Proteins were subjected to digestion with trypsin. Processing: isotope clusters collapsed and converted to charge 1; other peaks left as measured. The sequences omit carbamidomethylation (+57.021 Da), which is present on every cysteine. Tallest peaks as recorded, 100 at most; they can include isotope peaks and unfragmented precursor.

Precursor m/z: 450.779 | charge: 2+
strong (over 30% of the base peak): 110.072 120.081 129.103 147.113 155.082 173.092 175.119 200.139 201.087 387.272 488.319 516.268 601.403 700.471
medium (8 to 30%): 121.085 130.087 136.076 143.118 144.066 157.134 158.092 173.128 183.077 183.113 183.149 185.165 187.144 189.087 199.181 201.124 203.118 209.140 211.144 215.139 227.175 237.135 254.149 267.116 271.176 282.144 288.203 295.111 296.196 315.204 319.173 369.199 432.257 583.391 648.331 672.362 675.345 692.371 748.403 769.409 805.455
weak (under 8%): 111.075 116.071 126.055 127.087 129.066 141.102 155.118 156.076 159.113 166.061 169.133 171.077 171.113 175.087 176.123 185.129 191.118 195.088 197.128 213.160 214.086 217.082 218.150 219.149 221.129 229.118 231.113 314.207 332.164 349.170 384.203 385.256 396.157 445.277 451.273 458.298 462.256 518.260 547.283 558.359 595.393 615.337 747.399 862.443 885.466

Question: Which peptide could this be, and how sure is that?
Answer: EAVLTVLR
Confidence in the match: very strong

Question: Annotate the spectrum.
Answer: {"158.092": "y1-NH3", "173.092": "a2", "175.119": "y1", "176.123": "y1 isotope", "183.077": "b2-H2O", "201.087": "b2", "271.176": "y2-NH3", "282.144": "b3-H2O", "288.203": "y2", "296.196": "int VLT-H2O", "314.207": "int VLT", "387.272": "y3", "488.319": "y4", "583.391": "y5-H2O", "601.403": "y5", "700.471": "y6"}

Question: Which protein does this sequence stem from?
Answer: THO complex subunit 2 (LOC118263305, A0A9R0CW04, Spodoptera frugiperda), residues 68 to 75 (other genes whose proteins hold it: 2).